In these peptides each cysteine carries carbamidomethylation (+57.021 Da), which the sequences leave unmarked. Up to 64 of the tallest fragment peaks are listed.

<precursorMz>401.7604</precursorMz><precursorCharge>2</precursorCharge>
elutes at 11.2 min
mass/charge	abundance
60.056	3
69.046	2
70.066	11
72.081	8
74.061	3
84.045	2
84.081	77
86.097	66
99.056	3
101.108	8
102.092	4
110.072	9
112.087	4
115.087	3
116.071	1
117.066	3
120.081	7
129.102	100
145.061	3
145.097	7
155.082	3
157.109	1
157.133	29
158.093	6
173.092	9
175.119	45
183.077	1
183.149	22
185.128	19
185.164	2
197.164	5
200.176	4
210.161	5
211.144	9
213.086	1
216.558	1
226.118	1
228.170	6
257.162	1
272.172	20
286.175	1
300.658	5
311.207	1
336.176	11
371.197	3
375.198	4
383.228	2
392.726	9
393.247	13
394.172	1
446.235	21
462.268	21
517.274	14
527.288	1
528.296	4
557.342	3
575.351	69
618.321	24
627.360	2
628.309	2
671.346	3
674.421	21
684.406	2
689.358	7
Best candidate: KVLSTVR
Posterior probability: 99%
Modified residues: none; Formula: C35H67N11O10; Precursor mass error: -1.2 ppm; Explained intensity: 49%; Bond coverage: 4 of 6; From protein: Chaperone protein HtpG (htpG, Q0RIP0); Species: Frankia alni; Precursor neutral mass: 801.506 Da
Explained peaks:
72.081,imm(V)
74.061,imm(T)
84.081,imm(K-NH3)
86.097,imm(L/I)
101.108,a1
112.087,imm(R-NH3)
157.109,y1-H2O
158.093,y1-NH3
175.119,y1
200.176,a2
210.161,b2-H2O
211.144,b2-NH3
228.170,b2
257.162,y2-NH3
393.247,parent-NH3^2+
462.268,y4
557.342,y5-H2O
575.351,y5
674.421,y6
Probable second peptide in the scan: IATAAAER (2+), giving b2 185.128, b3 286.175, y3 375.198, y4 446.235, y5 517.274, y6 618.321, y7 689.358

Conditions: In terms of species, the sample is from Frankia alni ACN14a. Recorded for this sample: strain: ACN14a. The proteins underwent trypsin digestion. Data were collected on Q Exactive.